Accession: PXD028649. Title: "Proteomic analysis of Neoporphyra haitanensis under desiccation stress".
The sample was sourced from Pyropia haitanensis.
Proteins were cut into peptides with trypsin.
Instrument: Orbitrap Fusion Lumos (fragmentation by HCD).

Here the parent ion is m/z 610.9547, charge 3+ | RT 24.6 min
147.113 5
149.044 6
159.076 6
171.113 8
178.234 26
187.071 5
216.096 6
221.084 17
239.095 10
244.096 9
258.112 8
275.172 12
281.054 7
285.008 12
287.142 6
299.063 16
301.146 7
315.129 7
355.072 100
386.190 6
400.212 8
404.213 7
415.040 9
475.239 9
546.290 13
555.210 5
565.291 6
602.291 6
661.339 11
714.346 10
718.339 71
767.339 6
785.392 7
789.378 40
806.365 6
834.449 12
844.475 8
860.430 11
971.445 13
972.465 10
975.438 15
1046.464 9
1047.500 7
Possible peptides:
#1 AVTGAAQDAADAAGDAAEGAK (prob. 99%)
Molecular formula: C73H119N23O32
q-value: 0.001
From protein: Uncharacterized protein (I4F81_001470, A0ACC3BLM8)
Measured neutral mass: 1829.842 Da
Residues the ladder does not order: A1-V2, T3-D8, G14-D15, G19-A20
Fragment assignments: y8 = 718.339 | y9 = 789.378 | y11 = 975.438 | b11 = 971.445 | y6 = 546.290 | y3 = 275.172 | b8 = 714.346 | y12 = 1046.464 | b2 = 171.113 | y4 = 404.213 | b9 = 785.392 | internal AQD = 315.129 | y9-18^2 = 386.190 | y1 = 147.113